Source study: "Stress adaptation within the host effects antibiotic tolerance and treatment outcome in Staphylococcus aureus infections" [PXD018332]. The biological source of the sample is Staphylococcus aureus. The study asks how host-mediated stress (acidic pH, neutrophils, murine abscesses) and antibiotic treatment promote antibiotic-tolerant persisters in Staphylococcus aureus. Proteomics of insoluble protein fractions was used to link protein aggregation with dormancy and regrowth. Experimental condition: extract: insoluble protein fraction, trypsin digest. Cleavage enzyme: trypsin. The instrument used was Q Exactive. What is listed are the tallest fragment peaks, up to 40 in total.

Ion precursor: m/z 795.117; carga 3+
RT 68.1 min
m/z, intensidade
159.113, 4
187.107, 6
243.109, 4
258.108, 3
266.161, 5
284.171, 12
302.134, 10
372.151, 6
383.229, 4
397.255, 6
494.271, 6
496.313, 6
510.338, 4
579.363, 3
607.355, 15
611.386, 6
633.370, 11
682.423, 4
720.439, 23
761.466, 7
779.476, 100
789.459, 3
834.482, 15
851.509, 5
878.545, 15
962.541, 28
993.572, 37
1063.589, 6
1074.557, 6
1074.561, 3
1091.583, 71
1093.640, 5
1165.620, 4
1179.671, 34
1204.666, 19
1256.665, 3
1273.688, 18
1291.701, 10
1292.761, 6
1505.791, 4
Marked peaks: 284.171 y2, 397.255 y3, 510.338 y4, 611.386 y5, 682.423 y6, 779.476 y7, 878.545 y8, 993.572 y9, 1179.671 y11, 1292.761 y12, 494.271 b5, 607.355 b6, 720.439 b7, 834.482 b8, 962.541 b9, 1091.583 b10, 1204.666 b11, 1291.701 b12, 1505.791 b14, 266.161 y2-H2O, 761.466 y7-H2O, 1074.557 b10-NH3, 1273.688 b12-H2O, 579.363 a6, 1063.589 a10, 159.113 int SV-CO, 187.107 int SV, 243.109 int NQ, 258.108 int QE, 302.134 int SVD, 372.151 int NQE, 383.229 int PATL, 496.313 int PATLL, 633.370 int PATLLH
Proposed peptide: AAITHLLNQEISVDVPATLLHK
How sure: almost certain
Lower-ranked matches: none
Modified residues: none | Formula: C107H179N29O32 | Bonds covered: 16 of 21 | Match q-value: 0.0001 | From protein: Glucosamine-6-phosphate deaminase (nagB, P65512) | Residues whose order the peaks leave open: A1-H5, H21-K22